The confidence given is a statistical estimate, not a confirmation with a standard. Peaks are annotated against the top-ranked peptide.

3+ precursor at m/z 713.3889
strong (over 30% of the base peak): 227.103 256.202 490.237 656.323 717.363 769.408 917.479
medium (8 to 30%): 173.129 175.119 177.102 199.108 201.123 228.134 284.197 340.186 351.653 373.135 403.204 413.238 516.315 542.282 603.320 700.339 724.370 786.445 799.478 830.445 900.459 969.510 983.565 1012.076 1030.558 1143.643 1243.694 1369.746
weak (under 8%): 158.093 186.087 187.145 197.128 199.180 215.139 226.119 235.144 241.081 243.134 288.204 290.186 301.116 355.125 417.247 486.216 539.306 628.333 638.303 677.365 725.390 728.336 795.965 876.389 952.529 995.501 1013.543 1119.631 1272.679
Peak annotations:
* 158.09 = y1-NH3
* 173.13 = int LS-CO
* 175.12 = y1
* 199.11 = int PE-CO
* 201.12 = int LS
* 215.14 = int IE-CO
* 227.10 = int PE
* 228.13 = int NI
* 243.13 = int IE
* 256.20 = a2
* 284.20 = b2
* 340.19 = int IPE
* 355.13 = int EEN-H2O
* 373.14 = int EEN
* 403.20 = y3
* 413.24 = b3
* 486.22 = int IEEN
* 490.24 = y4
* 542.28 = b4
* 603.32 = y5
* 628.33 = y11-NH3++
* 656.32 = b5
* 700.34 = y6-NH3
* 717.36 = y6
* 769.41 = b6
* 830.45 = y7
* 900.46 = y8-NH3
* 917.48 = y8
* 995.50 = b8
* 1013.54 = y9-NH3
* 1030.56 = y9
* 1143.64 = y10
* 1272.68 = y11
* 1369.75 = y12
Top candidate: [Carbamidomethyl]-IIEENIPELLSLNLSNNR
Chance of being right: 0.75
Other candidates: another sequence or form, probability 0.25
Neutral mass: 2137.145 Da

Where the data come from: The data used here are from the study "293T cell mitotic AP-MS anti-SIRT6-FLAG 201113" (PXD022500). The sample originates from Homo sapiens. Paclitaxel-arrested 293T cells lysed, anti-FLAG immunoprecipitation, SDS-PAGE, in-gel tryptic digestion; nano-LC C18 120 min gradient, Q Exactive HF-X DDA, ion trap CID MS/MS; Sequest HT/Proteome Discoverer and SAINT scoring. Enzyme used for proteolysis: trypsin. For these spectra the fragmentation method was HCD.